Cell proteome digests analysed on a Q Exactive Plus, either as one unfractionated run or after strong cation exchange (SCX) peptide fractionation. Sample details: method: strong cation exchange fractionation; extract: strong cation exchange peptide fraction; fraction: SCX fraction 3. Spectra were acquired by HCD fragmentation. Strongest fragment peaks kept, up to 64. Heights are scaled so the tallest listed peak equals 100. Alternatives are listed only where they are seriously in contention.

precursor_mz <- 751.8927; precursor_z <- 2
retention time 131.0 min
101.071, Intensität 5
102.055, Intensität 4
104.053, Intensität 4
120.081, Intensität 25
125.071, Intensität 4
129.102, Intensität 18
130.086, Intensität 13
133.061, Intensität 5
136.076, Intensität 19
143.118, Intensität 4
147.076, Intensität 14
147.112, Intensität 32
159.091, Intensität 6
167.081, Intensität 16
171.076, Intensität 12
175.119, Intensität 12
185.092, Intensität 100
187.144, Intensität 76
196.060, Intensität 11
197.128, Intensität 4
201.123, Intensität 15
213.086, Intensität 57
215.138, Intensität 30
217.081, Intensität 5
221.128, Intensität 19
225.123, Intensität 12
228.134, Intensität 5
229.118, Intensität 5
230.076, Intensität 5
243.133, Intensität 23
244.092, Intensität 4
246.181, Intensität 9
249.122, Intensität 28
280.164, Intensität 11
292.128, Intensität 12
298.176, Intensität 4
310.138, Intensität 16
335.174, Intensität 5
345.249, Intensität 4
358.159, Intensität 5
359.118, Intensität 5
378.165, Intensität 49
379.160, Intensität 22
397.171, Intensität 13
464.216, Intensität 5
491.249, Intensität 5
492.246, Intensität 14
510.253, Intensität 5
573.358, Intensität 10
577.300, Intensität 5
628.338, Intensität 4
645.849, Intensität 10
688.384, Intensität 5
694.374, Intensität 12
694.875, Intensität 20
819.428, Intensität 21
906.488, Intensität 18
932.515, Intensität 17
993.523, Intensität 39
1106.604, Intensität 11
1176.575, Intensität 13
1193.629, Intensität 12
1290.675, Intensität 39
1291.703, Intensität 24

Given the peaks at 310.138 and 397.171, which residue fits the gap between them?
Observed 87.033, residue mass 87.032, matched to serine (S).

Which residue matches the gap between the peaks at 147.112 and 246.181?
Taking the difference yields 99.069, in agreement with valine (V), residue mass 99.068.

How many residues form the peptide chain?
It has 14 residues.

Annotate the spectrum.
120.081: imm(F)
129.102: y1-H2O
130.086: y1-NH3
147.112: y1
185.092: a2
201.123: internal SI
213.086: b2
229.118: internal DL
246.181: y2
280.164: internal PSI-H2O
292.128: b3-H2O
298.176: internal PSI
310.138: b3
345.249: y3
379.160: b4-H2O
397.171: b4
492.246: b5-H2O
510.253: b5
573.358: y5
645.849: y12(2+)
688.384: y6
694.374: y13(2+)
694.875: y13(2+) 13C
906.488: y8
993.523: y9
1106.604: y10
1193.629: y11
1290.675: y12

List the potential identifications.
DPPSISAFDLDVVK (high)

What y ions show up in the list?
y1, y2, y3, y5, y6, y8, y9, y10, y11, y12 and y13.

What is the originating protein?
Splicing factor 3A subunit 1 (SF3A1, Q15459), residues 155 to 168.

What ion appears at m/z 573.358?
The signal at m/z 573.358 corresponds to y5, namely the last 5 residues (LDVVK), charge 1+.

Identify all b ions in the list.
b2, b3, b4 and b5.